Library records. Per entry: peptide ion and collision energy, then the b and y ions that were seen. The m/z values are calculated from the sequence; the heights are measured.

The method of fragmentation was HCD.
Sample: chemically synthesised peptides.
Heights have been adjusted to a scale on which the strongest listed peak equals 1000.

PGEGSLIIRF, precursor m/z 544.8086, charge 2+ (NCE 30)
[
155.081; 390 b2
284.124; 350 b3
322.187; 120 y2
341.146; 130 b4
428.178; 50 b5
435.271; 180 y3
462.269; 170 b9 2+
541.262; 60 b6
548.355; 230 y4
654.346; 70 b7
661.440; 190 y5
748.472; 160 y6
767.430; 20 b8
805.493; 580 y7
934.536; 410 y8
991.557; 1000 y9
]

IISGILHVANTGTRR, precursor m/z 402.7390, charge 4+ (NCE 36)
[
175.119; 590 y1
227.175; 90 b2
259.144; 40 y7 3+
295.672; 40 y5 2+
337.853; 550 y9 3+
352.694; 70 y6 2+
371.229; 40 b4
375.548; 90 y10 3+
388.212; 480 y7 2+
432.268; 20 y3
437.746; 1000 y8 2+
461.260; 20 y13 3+
489.289; 40 y4
506.276; 880 y9 2+
562.818; 570 y10 2+
590.337; 50 y5
639.364; 10 b13 2+
647.871; 150 y12 2+
691.387; 270 y13 2+
704.380; 70 y6
775.417; 220 y7
874.485; 110 y8
]

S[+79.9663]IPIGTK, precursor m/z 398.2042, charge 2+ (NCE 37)
[
147.113; 300 y1
248.160; 170 y2
258.163; 490 y5 2+
305.182; 1000 y3
418.266; 520 y4
515.319; 930 y5
]

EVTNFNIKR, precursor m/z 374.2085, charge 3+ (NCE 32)
[
175.119; 520 y1
229.118; 50 b2
265.674; 150 y4 2+
303.214; 390 y2
339.208; 420 y5 2+
396.230; 250 y6 2+
416.298; 400 y3
446.754; 140 y7 2+
496.288; 30 y8 2+
530.341; 940 y4
677.409; 1000 y5
791.452; 190 y6
]

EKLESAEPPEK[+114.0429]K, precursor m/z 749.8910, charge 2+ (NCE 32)
[
147.113; 40 y1
258.145; 70 b2
371.229; 160 b3
389.251; 110 y2
500.271; 60 b4
518.293; 20 y3
615.346; 100 y4
658.341; 40 b6
685.370; 50 y11 2+
712.399; 1000 y5
787.383; 90 b7
841.441; 60 y6
912.479; 80 y7
981.489; 20 b9
999.511; 190 y8
1110.531; 50 b10
1128.553; 160 y9
1241.637; 150 y10
]

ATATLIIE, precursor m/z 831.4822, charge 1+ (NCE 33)
[
173.092; 286 b2
244.129; 82 b3
261.145; 265 y2
345.177; 673 b4
458.261; 1000 b5
571.345; 347 b6
]

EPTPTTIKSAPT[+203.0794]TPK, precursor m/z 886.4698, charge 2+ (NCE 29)
[
147.113; 40 y1
244.166; 1000 y2
328.150; 110 b3
345.213; 140 y3
722.898; 210 y12 2+
740.383; 90 b7
746.393; 60 y5
817.430; 30 y6
821.949; 90 y14 2+
868.477; 90 b8
904.462; 50 y7
955.509; 30 b9
1026.547; 130 b10
1032.557; 110 y8
1145.641; 50 y9
1444.789; 30 y12
]

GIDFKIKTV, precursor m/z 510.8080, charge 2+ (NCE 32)
[
118.086; 262 y1
171.113; 413 b2
219.134; 737 y2
286.140; 712 b3
347.229; 337 y3
368.242; 262 y6 2+
401.745; 75 b7 2+
425.755; 250 y7 2+
433.208; 125 b4
452.269; 475 b8 2+
460.313; 275 y4
561.303; 1000 b5
588.408; 262 y5
674.387; 550 b6
735.476; 325 y6
802.482; 288 b7
850.503; 262 y7
903.530; 75 b8
]

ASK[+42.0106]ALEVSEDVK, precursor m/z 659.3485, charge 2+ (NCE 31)
[
147.113; 110 y1
159.076; 50 b2
246.181; 250 y2
329.182; 520 b3
361.208; 130 y3
400.219; 290 b4
490.251; 100 y4
513.303; 60 b5
577.283; 450 y5
580.314; 140 y10 2+
623.830; 20 y11 2+
642.346; 30 b6
676.351; 430 y6
741.414; 20 b7
805.394; 670 y7
918.478; 930 y8
989.515; 1000 y9
1159.620; 80 y10
]

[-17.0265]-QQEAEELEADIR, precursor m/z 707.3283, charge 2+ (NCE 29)
[
175.119; 320 y1
240.098; 790 b2
288.203; 780 y2
369.140; 1000 b3
403.230; 240 y3
440.178; 610 b4
474.267; 470 y4
569.220; 250 b5
603.310; 750 y5
716.394; 740 y6
845.436; 980 y7
974.479; 660 y8
1045.516; 300 y9
]